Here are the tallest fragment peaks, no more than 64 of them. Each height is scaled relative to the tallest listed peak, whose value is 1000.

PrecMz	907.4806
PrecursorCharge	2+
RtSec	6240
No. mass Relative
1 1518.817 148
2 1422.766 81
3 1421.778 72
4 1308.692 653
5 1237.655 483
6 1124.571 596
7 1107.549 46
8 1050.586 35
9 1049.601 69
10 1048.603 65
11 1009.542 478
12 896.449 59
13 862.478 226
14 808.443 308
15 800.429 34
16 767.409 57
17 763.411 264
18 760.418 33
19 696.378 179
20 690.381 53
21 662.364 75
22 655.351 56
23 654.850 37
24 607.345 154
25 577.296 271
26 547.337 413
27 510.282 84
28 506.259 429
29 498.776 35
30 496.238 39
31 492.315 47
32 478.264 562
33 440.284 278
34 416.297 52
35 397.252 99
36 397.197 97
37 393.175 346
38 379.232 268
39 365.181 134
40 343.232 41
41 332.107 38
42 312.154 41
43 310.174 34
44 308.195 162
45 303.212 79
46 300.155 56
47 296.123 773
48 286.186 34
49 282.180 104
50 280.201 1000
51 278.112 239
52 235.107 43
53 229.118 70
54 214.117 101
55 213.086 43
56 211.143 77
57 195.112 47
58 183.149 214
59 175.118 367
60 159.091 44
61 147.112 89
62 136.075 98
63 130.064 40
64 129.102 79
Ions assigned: y1 175.118, y2 303.212, y3 416.297, y4 547.337, y5 662.364, y6 763.411, y7 862.478, y8 1009.542, y9 1124.571, y10 1237.655, y11 1308.692, y11++ 654.850, y12 1421.778, y13 1518.817, y14++ 808.443, b3 296.123, b4 393.175, b5 506.259, b6 577.296, b7 690.381, y2-NH3 286.186, y9-NH3 1107.549, b3-H2O 278.112, a4 365.181, a5 478.264, int. PI-CO 183.149, int. PP 195.112, int. PI 211.143, int. LD 229.118, int. PIA 282.180, int. ALD 300.155, int. PPI 308.195, int. PPIA 379.232, int. PPIAL 492.315, int. PPIALD 607.345
Assignment: (-17.03)-QSPPIALDFVTDMLKR (99%)
Modified residues: cyclisation to pyroglutamate on the N-terminus
Monoisotopic mass: 1812.9444 Da
Precursor mass error: +1.2 ppm
Cleavages seen: 14 of 15
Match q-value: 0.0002
Precursor neutral mass: 1812.947 Da
Likely interfering peptide: NKGVQQLLDAVVEYLPSPVDIPPVK (3+), giving y1 147.112, y3 343.232, y4 440.284, b6 655.351, y10 1048.603

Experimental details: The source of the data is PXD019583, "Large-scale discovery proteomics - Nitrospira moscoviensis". Sample from Nitrospira moscoviensis. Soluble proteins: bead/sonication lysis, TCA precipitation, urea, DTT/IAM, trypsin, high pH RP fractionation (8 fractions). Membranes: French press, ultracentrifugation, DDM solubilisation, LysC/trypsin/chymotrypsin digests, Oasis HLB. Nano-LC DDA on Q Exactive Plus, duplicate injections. Conditions of this sample: run type: fraction series; strain: M-1; genome: NZ_CP011801.1; material: cells; medium: NOB mineral salts medium with nitrite; setting: membrane bioreactor, steady state; extract: soluble protein fraction, high pH reversed-phase fractionated; fraction: high pH fraction 7. Digestion enzyme: trypsin.